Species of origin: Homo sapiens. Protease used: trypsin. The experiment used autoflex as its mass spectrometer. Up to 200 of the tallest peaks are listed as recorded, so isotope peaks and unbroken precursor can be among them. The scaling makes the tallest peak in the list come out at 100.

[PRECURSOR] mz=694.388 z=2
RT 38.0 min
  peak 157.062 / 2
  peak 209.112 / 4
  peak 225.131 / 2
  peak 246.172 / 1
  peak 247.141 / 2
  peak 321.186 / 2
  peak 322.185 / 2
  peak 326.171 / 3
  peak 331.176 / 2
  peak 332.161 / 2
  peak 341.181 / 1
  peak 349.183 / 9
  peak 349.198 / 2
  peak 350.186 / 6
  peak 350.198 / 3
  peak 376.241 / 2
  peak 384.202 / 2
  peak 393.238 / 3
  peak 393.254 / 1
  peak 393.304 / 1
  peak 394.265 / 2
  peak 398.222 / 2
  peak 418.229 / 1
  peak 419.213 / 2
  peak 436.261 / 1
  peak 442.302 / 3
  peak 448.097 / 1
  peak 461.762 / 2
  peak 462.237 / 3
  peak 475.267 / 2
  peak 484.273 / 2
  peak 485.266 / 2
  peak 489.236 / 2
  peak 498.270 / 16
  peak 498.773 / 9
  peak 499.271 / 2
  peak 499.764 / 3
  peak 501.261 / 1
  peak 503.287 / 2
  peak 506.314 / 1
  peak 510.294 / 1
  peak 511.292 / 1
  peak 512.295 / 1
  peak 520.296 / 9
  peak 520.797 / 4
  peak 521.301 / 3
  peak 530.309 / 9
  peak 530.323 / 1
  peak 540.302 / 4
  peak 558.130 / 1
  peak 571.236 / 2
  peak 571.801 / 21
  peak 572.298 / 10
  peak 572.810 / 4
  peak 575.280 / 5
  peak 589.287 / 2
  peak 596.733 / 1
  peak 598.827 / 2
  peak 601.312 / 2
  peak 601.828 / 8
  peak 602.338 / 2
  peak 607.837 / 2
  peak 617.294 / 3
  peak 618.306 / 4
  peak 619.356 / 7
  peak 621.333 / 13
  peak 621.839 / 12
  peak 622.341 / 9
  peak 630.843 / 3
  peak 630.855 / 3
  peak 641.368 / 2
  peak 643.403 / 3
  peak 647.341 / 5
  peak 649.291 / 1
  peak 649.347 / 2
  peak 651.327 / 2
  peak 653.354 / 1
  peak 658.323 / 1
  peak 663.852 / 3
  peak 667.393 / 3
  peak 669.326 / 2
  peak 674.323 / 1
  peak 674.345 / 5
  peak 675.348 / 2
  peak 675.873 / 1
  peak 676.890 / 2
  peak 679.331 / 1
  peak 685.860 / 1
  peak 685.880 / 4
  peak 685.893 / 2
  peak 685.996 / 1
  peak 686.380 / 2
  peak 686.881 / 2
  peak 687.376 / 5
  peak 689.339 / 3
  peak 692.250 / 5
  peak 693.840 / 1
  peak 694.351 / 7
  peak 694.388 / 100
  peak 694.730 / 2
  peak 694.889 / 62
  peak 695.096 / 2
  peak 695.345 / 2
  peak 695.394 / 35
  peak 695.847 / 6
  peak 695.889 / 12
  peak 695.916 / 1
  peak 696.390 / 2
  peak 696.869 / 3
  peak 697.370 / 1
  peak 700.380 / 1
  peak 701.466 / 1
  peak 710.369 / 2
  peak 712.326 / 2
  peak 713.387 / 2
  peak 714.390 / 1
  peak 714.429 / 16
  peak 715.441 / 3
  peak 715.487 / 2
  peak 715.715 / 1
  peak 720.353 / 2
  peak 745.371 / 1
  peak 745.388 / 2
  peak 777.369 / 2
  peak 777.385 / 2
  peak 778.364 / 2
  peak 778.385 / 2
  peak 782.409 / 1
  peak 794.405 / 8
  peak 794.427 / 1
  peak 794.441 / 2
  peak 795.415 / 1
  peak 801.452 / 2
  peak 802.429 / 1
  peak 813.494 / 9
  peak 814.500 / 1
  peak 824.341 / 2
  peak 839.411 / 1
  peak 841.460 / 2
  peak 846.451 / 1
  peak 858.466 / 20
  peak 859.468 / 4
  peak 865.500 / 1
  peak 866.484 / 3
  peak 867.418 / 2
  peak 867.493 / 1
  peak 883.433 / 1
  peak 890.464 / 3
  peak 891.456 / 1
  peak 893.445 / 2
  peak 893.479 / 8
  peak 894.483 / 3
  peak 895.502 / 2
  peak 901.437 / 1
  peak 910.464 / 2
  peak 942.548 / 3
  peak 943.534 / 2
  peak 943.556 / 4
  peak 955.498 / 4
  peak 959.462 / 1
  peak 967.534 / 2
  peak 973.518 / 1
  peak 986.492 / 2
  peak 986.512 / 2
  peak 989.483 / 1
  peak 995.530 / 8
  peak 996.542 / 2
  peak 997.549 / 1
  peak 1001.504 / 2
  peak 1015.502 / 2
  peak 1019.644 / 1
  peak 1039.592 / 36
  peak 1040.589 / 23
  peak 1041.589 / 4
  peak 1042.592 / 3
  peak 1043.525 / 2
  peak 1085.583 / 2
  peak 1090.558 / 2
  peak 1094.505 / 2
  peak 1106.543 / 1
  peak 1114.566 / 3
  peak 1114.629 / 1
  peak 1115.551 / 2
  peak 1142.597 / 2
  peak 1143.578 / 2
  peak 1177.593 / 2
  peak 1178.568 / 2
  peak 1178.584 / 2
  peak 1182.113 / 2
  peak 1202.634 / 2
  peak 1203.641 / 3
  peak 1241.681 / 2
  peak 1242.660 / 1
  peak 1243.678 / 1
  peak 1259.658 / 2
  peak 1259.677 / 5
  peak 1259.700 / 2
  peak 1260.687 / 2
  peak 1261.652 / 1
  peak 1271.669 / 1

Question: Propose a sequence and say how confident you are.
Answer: KGYPEVALHFVK - secure

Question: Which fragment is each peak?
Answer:
321.19  a3
322.19  int(ALH)
326.17  int(PEV)
331.18  b3-H2O
332.16  b3-NH3
349.18  b3
349.20  y6-NH3²⁺
384.20  int(HFV)
393.25  y3
489.24  int(YPEV)
498.27  b9²⁺
498.77  b9²⁺ iso1
499.27  b9²⁺ iso2
510.29  int(PEVAL)
511.29  y9-H2O²⁺
512.30  y4-H2O
520.30  y9²⁺
520.80  y9²⁺ iso1
521.30  y9²⁺ iso2
530.31  y4
571.80  b10²⁺
572.30  b10²⁺ iso1
575.28  b5
601.83  y10²⁺
621.33  b11²⁺
621.84  b11²⁺ iso1
622.34  b11²⁺ iso2
643.40  y5
674.35  b6
675.35  b6 iso1
685.88  parent-NH3²⁺
686.38  parent-NH3²⁺ iso1
686.88  parent-NH3²⁺ iso2
694.39  parent²⁺
694.89  parent²⁺ iso1
695.39  parent²⁺ iso2
695.89  parent²⁺ iso3
714.43  y6
745.39  b7
813.49  y7
814.50  y7 iso1
841.46  b8-NH3
858.47  b8
859.47  b8 iso1
942.55  y8
943.56  y8 iso1
967.53  a9
995.53  b9
996.54  b9 iso1
997.55  b9 iso2
1039.59  y9
1040.59  y9 iso1
1041.59  y9 iso2
1042.59  y9 iso3
1142.60  b10
1202.63  y10
1241.68  b11
1242.66  y11-NH3
1259.68  y11
1260.69  y11 iso1